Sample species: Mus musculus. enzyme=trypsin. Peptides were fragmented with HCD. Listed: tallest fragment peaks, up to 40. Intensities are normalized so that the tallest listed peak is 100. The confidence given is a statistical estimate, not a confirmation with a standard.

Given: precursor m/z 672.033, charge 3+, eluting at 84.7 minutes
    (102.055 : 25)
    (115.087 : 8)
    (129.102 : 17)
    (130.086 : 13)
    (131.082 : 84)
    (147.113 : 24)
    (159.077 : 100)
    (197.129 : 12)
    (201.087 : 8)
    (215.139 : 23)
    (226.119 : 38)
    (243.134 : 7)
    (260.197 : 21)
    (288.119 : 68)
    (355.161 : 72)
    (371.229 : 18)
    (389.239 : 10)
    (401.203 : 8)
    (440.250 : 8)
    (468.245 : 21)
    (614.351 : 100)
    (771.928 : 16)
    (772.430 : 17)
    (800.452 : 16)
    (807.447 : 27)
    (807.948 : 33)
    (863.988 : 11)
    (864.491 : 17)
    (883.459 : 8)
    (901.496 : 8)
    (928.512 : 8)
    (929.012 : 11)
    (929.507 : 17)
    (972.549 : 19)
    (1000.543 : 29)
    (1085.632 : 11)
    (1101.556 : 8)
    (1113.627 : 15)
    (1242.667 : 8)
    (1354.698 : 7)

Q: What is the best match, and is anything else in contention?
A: {"SAEIAGVRSETISVPQEIK": 0.99}

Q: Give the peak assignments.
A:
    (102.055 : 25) [imm(E)]
    (115.087 : 8) [?]
    (129.102 : 17) [y_1-H2O]
    (130.086 : 13) [y_1-NH3]
    (131.082 : 84) [a_2]
    (147.113 : 24) [y_1]
    (159.077 : 100) [b_2]
    (197.129 : 12) [int(VP)]
    (201.087 : 8) [int(AE)]
    (215.139 : 23) [int(TI)]
    (226.119 : 38) [int(PQ)]
    (243.134 : 7) [int(EI)]
    (260.197 : 21) [y_2]
    (288.119 : 68) [b_3]
    (355.161 : 72) [int(PQE)]
    (371.229 : 18) [y_3-H2O]
    (389.239 : 10) [y_3]
    (401.203 : 8) [b_4]
    (440.250 : 8) [?]
    (468.245 : 21) [int(PQEI)]
    (614.351 : 100) [y_5]
    (771.928 : 16) [y_14^2+]
    (772.430 : 17) [y_14^2+ 13C]
    (800.452 : 16) [y_7]
    (807.447 : 27) [y_15^2+]
    (807.948 : 33) [y_15^2+ 13C]
    (863.988 : 11) [y_16^2+]
    (864.491 : 17) [y_16^2+ 13C]
    (883.459 : 8) [?]
    (901.496 : 8) [?]
    (928.512 : 8) [y_17^2+]
    (929.012 : 11) [y_17^2+ 13C]
    (929.507 : 17) [y_17^2+ 13C2]
    (972.549 : 19) [?]
    (1000.543 : 29) [?]
    (1085.632 : 11) [?]
    (1101.556 : 8) [b_11]
    (1113.627 : 15) [?]
    (1242.667 : 8) [?]
    (1354.698 : 7) [?]

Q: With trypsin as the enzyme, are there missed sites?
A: Yes: after R8 (1 in all).

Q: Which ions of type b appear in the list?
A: b2, b3, b4 and b11.

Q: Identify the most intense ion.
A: Ion: y_5. m/z: 614.351. Corresponds to the last 5 residues (PQEIK), charge 1+.